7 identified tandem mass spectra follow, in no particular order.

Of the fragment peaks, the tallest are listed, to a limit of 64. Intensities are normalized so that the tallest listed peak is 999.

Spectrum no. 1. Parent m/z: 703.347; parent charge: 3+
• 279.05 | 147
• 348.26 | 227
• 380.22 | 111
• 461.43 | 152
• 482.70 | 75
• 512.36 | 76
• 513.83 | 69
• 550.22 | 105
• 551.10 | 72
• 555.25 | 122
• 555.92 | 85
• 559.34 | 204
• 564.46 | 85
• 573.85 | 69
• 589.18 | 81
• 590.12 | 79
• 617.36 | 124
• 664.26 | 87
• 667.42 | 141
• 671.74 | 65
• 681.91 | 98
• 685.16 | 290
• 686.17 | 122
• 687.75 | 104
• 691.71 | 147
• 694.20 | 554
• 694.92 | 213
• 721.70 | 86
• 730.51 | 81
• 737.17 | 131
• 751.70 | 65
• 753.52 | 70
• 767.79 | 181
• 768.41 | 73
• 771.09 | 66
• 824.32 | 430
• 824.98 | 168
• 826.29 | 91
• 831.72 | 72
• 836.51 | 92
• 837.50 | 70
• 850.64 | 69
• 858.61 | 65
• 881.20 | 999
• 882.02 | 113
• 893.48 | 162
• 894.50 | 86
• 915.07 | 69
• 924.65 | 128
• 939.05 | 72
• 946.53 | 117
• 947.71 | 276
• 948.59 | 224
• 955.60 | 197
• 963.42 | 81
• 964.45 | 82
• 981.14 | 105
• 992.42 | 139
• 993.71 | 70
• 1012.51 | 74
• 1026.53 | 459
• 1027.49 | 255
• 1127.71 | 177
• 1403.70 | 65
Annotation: 348.26 y(3)+ +SNK, 461.43 y(4)+ +I, 771.09 y(13)++, 955.60 y(17)++, 667.42 b(7)+, 1012.51 b(10)+ +TDE, 1127.71 b(11)+ +D, 564.46 b(11)++, 694.20 b(13)++ +EM, 767.79 b(14)++ +M[Oxidation], 824.32 b(15)++ +L, 881.20 b(16)++ +I, 924.65 b(17)++ +S, 964.45 y(8)-NH3+, 946.53 y(17)-H2O++, 721.70 y(12)++ or y(6)+
Ranked matches:
#1 VVGAIQVTDEDEMM[Oxidation]LISNK (fairly high)
#2 VVGAIQVTDEDEM[Oxidation]MLISNK (very low)
PTMs: oxidation on M14; Calculated mass: 2107.0177 Da; Share of listed intensity explained: 39%; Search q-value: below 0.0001; Observed mass: 2107.019 Da

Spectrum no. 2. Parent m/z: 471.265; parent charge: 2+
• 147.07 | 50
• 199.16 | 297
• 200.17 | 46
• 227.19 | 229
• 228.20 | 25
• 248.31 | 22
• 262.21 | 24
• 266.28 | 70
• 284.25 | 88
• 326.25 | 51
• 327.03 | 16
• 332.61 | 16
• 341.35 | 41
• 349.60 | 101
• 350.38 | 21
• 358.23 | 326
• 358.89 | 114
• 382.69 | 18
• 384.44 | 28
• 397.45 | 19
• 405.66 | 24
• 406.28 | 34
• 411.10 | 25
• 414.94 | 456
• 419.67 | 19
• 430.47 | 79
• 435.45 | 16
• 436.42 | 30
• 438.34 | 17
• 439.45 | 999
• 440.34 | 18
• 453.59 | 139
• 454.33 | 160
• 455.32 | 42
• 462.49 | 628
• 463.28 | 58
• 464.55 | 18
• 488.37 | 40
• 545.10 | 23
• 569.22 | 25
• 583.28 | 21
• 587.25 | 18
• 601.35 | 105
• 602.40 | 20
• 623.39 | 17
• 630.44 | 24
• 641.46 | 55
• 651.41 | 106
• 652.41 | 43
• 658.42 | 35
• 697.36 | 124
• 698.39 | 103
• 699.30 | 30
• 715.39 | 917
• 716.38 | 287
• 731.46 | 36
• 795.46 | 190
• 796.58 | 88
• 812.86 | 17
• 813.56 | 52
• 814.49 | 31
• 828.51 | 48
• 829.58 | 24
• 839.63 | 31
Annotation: 147.07 y(1)+ +K, 284.25 y(2)+ +H, 454.33 y(4)+ +GL, 601.35 y(5)+ +M[Oxidation], 715.39 y(6)+ +N, 358.23 y(6)++, 828.51 y(7)+ +L, 414.94 y(7)++, 227.19 b(2)+ +LL, 341.35 b(3)+ +N, 488.37 b(4)+ +M[Oxidation], 658.42 b(6)+ +GL, 795.46 b(7)+ +H, 266.28 y(2)-H2O+, 697.36 y(6)-H2O+, 641.46 b(6)-NH3+, 199.16 a(2)+, 630.44 a(6)+, 462.49 precursor-H2O++, 455.32 y(4)+ iso1, 602.40 y(5)+ iso1, 716.38 y(6)+ iso1, 796.58 b(7)+ iso1, 829.58 y(7)+ iso1
Ranked matches:
#1 LLNM[Oxidation]GLHK (high)
PTMs: oxidation on M4; Calculated mass: 940.5164 Da; Share of listed intensity explained: 63%; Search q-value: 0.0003; Observed mass: 940.515 Da

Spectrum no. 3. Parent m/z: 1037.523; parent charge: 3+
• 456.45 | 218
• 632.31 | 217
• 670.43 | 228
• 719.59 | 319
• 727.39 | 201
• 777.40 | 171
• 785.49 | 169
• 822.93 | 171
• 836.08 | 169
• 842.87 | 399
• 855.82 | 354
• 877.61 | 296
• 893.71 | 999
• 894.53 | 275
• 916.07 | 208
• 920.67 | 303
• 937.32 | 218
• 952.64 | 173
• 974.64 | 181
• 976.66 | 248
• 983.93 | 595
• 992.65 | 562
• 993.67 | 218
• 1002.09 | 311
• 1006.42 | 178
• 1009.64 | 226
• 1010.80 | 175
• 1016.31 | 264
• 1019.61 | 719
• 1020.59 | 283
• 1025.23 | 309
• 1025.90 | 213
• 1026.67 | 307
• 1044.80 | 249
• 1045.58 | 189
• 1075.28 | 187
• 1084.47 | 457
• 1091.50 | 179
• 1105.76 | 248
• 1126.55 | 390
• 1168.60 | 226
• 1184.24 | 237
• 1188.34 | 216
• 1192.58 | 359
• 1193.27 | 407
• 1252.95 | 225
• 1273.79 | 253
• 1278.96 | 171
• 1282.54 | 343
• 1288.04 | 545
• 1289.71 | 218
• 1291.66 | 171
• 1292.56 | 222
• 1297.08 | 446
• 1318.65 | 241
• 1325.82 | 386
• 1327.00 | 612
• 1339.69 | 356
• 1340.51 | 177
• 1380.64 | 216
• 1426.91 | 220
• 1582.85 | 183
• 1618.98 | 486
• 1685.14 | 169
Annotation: 632.31 y(5)+, 719.59 y(6)+ +S, 877.61 y(8)+ +TG, 992.65 y(9)+ +D, 1091.50 y(10)+ +V, 1339.69 y(12)+ +TF, 670.43 y(12)++, 1685.14 y(15)+ +PTF, 893.71 y(16)++ +T, 1084.47 y(20)++, 1192.58 y(22)++ +DT, 1291.66 y(24)++ +VV, 1044.80 b(10)+, 1325.82 b(13)+ +PLA, 1426.91 b(14)+ +T, 937.32 b(18)++, 1168.60 b(22)++, 1297.08 b(25)++ +GSL, 974.64 y(9)-H2O+, 976.66 y(18)-H2O++, 1026.67 b(10)-H2O+, 1288.04 b(25)-H2O++, 842.87 y(15)++ or b(8)+, 993.67 y(9)+ iso1, 1340.51 y(12)+ iso1
Ranked matches:
#1 NISTIVVDTTPLATPTFTFVDTGSLDNDR (fairly high)
PTMs: none; Calculated mass: 3109.5455 Da; Share of listed intensity explained: 43%; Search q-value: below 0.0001; Observed mass: 3109.547 Da

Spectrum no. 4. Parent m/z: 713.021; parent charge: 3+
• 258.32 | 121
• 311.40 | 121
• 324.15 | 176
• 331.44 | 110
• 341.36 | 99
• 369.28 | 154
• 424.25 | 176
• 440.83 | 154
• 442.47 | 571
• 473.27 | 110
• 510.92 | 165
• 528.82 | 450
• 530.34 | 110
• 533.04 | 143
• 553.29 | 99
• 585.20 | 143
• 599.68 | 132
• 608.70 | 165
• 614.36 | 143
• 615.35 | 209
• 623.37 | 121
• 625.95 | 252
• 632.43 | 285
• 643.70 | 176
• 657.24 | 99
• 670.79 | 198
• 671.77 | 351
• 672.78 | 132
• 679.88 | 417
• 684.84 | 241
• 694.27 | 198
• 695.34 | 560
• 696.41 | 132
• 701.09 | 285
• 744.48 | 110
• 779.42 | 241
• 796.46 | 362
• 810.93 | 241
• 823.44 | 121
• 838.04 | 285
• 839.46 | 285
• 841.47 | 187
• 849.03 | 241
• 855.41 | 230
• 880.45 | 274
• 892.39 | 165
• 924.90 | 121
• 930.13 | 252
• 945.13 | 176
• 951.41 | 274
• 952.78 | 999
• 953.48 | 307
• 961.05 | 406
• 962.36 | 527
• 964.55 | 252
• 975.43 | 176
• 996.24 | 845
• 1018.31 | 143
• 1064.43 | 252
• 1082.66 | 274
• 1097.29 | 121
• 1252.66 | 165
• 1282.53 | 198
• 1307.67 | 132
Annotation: 331.44 y(3)+ +IAK, 632.43 y(6)+ +DEG, 779.42 y(7)+ +F, 880.45 y(8)+ +T, 440.83 y(8)++, 951.41 y(9)+ +A, 1082.66 y(10)+ +M, 962.36 y(19)++, 442.47 b(5)+, 679.88 b(14)++, 810.93 b(16)++ +FD, 996.24 b(20)++, 614.36 y(6)-H2O+, 615.35 y(6)-NH3+, 424.25 b(5)-H2O+, 744.48 b(15)-H2O++
Ranked matches:
#1 TIGGISPDSNLMATFDEGIAK (high)
PTMs: none; Calculated mass: 2136.0409 Da; Share of listed intensity explained: 32%; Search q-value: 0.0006; Observed mass: 2136.041 Da

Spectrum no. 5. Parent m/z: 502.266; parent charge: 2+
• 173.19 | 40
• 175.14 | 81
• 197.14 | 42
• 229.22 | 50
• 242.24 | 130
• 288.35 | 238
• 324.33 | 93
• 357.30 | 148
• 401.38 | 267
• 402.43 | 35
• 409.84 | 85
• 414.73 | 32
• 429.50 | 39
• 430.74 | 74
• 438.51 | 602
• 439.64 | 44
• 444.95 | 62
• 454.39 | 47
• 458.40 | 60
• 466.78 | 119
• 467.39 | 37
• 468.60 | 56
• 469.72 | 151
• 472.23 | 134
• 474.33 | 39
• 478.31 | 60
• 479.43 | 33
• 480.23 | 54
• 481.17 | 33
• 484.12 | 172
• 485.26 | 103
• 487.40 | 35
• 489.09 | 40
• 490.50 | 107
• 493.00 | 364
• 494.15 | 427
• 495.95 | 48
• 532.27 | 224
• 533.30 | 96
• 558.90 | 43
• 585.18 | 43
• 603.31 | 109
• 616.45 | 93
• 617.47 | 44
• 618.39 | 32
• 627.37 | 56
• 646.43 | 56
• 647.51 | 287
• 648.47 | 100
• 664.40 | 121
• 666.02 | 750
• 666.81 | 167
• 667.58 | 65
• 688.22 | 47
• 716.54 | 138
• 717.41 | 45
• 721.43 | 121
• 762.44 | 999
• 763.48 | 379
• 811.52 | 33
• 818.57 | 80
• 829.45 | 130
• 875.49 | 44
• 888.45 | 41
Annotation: 175.14 y(1)+ +R, 288.35 y(2)+ +L, 401.38 y(3)+ +L, 532.27 y(4)+ +M, 647.51 y(5)+ +D, 324.33 y(5)++, 762.44 y(6)+ +D, 875.49 y(7)+ +I, 438.51 y(7)++, 466.78 y(8)++ +G, 242.24 b(3)+ +AGI, 357.30 b(4)+ +D, 472.23 b(5)+ +D, 603.31 b(6)+ +M, 716.54 b(7)+ +L, 829.45 b(8)+ +L, 811.52 b(8)-H2O+, 493.00 precursor-H2O++, 494.15 precursor-NH3++, 402.43 y(3)+ iso1, 533.30 y(4)+ iso1, 648.47 y(5)+ iso1, 717.41 b(7)+ iso1, 763.48 y(6)+ iso1
Ranked matches:
#1 AGIDDMLLR (high)
PTMs: none; Calculated mass: 1002.5168 Da; Share of listed intensity explained: 61%; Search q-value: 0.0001; Observed mass: 1002.517 Da

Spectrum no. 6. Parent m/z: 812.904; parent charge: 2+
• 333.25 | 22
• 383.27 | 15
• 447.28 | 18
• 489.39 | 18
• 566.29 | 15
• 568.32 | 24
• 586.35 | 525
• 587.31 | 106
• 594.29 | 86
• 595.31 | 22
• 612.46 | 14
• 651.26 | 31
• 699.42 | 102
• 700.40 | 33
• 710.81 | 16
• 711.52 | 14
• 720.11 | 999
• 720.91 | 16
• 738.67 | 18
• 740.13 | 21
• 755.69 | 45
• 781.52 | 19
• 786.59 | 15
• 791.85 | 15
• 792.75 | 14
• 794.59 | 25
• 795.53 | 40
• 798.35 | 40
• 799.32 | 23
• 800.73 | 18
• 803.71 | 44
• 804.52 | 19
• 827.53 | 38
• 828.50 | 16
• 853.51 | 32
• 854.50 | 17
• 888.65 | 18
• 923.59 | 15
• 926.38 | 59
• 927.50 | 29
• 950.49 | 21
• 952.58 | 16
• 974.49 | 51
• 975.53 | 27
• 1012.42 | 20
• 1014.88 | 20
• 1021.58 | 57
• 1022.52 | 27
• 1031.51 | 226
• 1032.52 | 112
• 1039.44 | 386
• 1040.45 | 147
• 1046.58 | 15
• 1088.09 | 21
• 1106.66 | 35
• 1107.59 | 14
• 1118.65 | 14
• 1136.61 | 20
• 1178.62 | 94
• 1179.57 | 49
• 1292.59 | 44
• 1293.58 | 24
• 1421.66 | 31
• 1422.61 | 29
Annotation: 333.25 y(3)+ +EGK, 586.35 y(6)+ +PGV, 699.42 y(7)+ +I, 827.53 y(8)+ +Q, 974.49 y(9)+ +F, 1031.51 y(10)+ +G, 1178.62 y(11)+ +F, 720.11 y(13)++ +PY, 594.29 b(5)+, 651.26 b(6)+ +G, 798.35 b(7)+ +F, 926.38 b(8)+ +Q, 1039.44 b(9)+ +I, 1292.59 b(12)+ +PGV, 568.32 y(6)-H2O+, 1021.58 b(9)-H2O+, 587.31 y(6)+ iso1, 595.31 b(5)+ iso1, 700.40 y(7)+ iso1, 799.32 b(7)+ iso1, 828.50 y(8)+ iso1, 927.50 b(8)+ iso1, 975.53 y(9)+ iso1, 1032.52 y(10)+ iso1, 1040.45 b(9)+ iso1, 1179.57 y(11)+ iso1, 1293.58 b(12)+ iso1
Ranked matches:
#1 DAPYFGFQIPGVEGK (high)
PTMs: none; Calculated mass: 1623.7933 Da; Share of listed intensity explained: 81%; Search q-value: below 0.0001; Observed mass: 1623.793 Da

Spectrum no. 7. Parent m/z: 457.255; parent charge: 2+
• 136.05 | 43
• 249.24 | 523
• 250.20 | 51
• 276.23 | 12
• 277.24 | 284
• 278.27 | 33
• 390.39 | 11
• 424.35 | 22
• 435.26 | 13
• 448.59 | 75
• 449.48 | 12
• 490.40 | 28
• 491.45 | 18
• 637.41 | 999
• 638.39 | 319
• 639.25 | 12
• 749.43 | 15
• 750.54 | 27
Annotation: 276.23 y(2)+ +EK, 490.40 y(4)+ +TI, 637.41 y(5)+ +F, 750.54 y(6)+ +I, 277.24 b(2)+ +YI, 424.35 b(3)+ +F, 749.43 b(6)-H2O+, 249.24 a(2)+
Ranked matches:
#1 YIFTIEK (high)
PTMs: none; Calculated mass: 912.4957 Da; Share of listed intensity explained: 77%; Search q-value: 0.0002; Observed mass: 912.495 Da

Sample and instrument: Species in the dataset: Bathymodiolus thermophilus and Bathymodiolus azoricus. Conditions of this sample: material: gill tissue. The sample was digested using trypsin. Expect fragment mass errors of up to 0.5 m/z.